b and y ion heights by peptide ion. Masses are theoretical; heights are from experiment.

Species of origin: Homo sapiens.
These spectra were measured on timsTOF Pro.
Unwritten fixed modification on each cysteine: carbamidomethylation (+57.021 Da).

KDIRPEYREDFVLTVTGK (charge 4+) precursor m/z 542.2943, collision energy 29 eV
244.129,76.3 = b2
305.182,48.2 = y3
309.695,64.7 = y6++
404.250,61.9 = y4
505.298,41.0 = y5
513.314,35.3 = b4
618.382,56.1 = y6
717.451,35.3 = y7
725.360,60.4 = b11++
774.894,64.7 = b12++
827.428,100.0 = y14++
831.436,44.6 = b13++
864.519,30.9 = y8

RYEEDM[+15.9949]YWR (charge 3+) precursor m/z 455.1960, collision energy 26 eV
320.172,38.6 = b2
361.198,30.7 = y2
449.214,34.7 = b3
524.262,100.0 = y3
578.257,54.0 = b4
671.297,18.2 = y4
693.284,29.5 = b5
840.319,58.0 = b6

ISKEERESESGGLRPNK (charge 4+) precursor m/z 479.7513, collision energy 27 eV
294.155,67.3 = b5++
358.208,100.0 = y3
371.222,63.5 = y7++
480.243,93.3 = b8++
514.310,29.8 = y4
684.415,12.5 = y6
729.868,81.7 = y13++
741.437,87.5 = y7
794.390,58.6 = y14++
828.469,54.8 = y8

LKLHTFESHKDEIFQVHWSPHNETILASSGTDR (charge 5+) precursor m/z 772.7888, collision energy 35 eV
290.146,80.1 = y2
403.704,78.9 = y8++
448.215,73.7 = y4
492.329,50.6 = b4
535.247,57.7 = y5
593.377,48.1 = b5
611.341,50.0 = b10++
622.279,51.9 = y6
693.316,100.0 = y7
749.368,33.3 = y14++
806.400,31.4 = y8
869.488,28.2 = b7
885.924,50.0 = y16++
919.484,32.1 = y9
954.453,22.4 = y17++
1020.532,50.0 = y10
1149.575,39.1 = y11

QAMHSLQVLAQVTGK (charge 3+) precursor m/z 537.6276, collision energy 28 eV
305.182,50.4 = y3
334.663,50.4 = b6++
398.692,57.7 = b7++
404.250,44.0 = y4
448.226,36.7 = b8++
468.202,20.5 = b4
472.282,27.8 = y9++
532.309,34.6 = y5
555.234,44.4 = b5
603.346,39.3 = y6
653.850,18.8 = b12++
668.318,29.5 = b6
716.430,100.0 = y7
741.909,26.1 = y14++
796.377,8.1 = b7
815.499,11.1 = y8
895.445,24.4 = b8
943.557,21.4 = y9
1008.530,21.4 = b9
1056.641,22.6 = y10
1079.567,30.3 = b10

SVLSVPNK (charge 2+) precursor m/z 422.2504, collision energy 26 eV
261.156,40.5 = y2
358.208,100.0 = y3
457.277,25.7 = y4
486.292,41.9 = b5
544.309,25.7 = y5
657.393,18.6 = y6

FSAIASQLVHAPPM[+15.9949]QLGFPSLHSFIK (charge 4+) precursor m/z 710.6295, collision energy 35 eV
260.197,100.0 = y2
419.229,41.1 = b4
464.766,35.2 = y8++
494.297,38.6 = y4
527.788,29.7 = b10++
538.300,49.5 = y9++
563.306,31.7 = b11++
566.811,38.1 = y10++
577.298,18.8 = b6
611.833,29.2 = b12++
631.356,55.5 = y5
705.357,38.6 = b7
744.440,22.3 = y6
809.427,67.3 = y14++
818.441,23.8 = b8
831.472,21.3 = y7
857.953,38.1 = y15++
893.471,5.4 = y16++
917.509,38.1 = b9
928.525,37.6 = y8
1125.605,44.6 = b11
1132.615,33.2 = y10
1373.758,20.8 = y12

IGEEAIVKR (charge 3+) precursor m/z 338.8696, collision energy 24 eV
303.214,45.8 = y2
358.227,63.3 = y6++
402.282,55.0 = y3
451.259,100.0 = y8++
515.366,47.5 = y4
586.404,90.0 = y5
715.446,35.0 = y6

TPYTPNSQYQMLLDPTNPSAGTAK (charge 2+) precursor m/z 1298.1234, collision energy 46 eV
463.219,69.1 = b4
631.341,100.0 = y7
674.314,88.6 = b6
943.484,63.4 = y10
1058.511,38.2 = y11

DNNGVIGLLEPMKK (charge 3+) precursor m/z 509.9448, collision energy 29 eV
230.077,80.0 = b2
252.154,8.7 = y4++
275.208,83.5 = y2
401.142,48.7 = b4
406.248,40.9 = y3
458.270,100.0 = y8++
500.210,42.6 = b5
503.301,92.2 = y4
514.812,68.7 = y9++
592.857,98.2 = y11++
632.344,70.5 = y5
745.428,60.0 = y6
858.512,41.7 = y7
915.533,45.2 = y8
1028.617,69.6 = y9

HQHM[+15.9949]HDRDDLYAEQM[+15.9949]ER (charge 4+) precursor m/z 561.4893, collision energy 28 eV
266.125,12.5 = b2
403.184,54.6 = b3
451.197,39.5 = y3
550.219,48.7 = b4
579.255,100.0 = y4
594.734,60.5 = b9++
651.276,64.5 = b10++
708.298,61.9 = y5
732.807,56.6 = b11++
768.326,71.0 = b12++
779.335,71.0 = y6
802.305,30.3 = b6

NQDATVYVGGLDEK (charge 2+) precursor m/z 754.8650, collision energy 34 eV
243.109,74.4 = b2
358.136,41.1 = b3
391.182,32.7 = y3
429.173,85.1 = b4
530.221,39.3 = b5
561.288,100.0 = y5
618.309,49.4 = y6
629.289,59.5 = b6
717.378,11.9 = y7
792.352,19.0 = b7
880.441,28.6 = y8
891.421,23.8 = b8
979.509,55.4 = y9
1080.557,45.8 = y10
1118.548,28.0 = b11
1151.594,29.8 = y11
1266.621,29.2 = y12
1394.680,19.6 = y13